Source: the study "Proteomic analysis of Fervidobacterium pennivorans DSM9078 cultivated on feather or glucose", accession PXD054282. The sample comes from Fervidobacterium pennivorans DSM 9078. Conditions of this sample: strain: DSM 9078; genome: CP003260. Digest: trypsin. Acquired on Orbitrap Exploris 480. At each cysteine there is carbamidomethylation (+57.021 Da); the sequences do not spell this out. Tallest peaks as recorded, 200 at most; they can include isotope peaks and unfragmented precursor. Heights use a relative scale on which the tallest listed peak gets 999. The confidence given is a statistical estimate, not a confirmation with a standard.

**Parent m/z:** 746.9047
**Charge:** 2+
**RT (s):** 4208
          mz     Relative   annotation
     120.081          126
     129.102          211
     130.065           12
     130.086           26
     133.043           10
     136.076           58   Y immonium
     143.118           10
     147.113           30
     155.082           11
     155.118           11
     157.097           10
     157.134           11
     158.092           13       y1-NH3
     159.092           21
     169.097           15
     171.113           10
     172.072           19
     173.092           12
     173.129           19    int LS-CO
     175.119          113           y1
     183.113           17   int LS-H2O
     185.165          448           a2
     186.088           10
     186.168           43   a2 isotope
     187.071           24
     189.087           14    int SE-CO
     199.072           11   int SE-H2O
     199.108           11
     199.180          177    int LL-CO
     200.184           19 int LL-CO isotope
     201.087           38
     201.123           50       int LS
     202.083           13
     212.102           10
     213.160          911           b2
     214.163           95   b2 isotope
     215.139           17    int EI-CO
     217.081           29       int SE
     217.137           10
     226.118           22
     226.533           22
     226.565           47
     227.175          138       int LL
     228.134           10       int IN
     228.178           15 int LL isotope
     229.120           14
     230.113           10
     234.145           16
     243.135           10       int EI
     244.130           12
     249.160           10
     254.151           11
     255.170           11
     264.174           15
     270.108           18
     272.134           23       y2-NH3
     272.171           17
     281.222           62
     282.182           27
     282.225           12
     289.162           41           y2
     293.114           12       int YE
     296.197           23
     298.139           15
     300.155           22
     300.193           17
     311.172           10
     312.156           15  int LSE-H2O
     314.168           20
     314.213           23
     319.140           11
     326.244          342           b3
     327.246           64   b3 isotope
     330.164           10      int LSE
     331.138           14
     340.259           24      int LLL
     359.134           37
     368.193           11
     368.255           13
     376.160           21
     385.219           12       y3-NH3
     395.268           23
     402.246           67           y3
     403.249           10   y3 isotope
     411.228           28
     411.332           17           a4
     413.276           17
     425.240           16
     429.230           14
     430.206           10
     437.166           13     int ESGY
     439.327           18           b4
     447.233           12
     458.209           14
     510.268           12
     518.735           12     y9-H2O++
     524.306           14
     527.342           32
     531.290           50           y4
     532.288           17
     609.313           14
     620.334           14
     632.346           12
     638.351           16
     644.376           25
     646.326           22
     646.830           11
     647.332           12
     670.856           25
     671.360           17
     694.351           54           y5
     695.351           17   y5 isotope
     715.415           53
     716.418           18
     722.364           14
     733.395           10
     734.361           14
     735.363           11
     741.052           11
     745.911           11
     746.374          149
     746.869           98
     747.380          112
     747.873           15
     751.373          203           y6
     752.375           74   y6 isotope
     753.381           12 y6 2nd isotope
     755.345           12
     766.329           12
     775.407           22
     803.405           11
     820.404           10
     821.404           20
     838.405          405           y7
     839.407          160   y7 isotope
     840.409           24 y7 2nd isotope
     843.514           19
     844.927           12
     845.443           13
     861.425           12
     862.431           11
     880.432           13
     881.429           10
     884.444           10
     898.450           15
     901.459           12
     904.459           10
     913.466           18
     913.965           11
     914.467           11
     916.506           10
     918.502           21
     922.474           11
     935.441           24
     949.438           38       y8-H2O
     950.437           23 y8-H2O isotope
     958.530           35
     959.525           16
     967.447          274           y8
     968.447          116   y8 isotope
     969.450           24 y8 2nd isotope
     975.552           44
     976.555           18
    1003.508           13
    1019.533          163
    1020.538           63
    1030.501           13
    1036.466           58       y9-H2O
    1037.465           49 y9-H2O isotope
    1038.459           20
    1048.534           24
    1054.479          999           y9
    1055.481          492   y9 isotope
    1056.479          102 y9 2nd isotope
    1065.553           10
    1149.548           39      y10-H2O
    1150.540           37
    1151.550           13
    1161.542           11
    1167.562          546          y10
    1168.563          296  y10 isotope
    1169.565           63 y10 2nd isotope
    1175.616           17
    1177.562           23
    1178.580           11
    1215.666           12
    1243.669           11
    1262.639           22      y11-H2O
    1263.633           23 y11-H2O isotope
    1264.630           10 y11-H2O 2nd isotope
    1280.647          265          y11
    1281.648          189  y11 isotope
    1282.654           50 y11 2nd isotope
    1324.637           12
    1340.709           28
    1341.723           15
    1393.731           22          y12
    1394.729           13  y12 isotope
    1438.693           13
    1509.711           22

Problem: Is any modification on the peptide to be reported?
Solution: None.

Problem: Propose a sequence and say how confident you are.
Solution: VLLLSESGYEINR (0.99)

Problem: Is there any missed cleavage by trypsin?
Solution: There are none.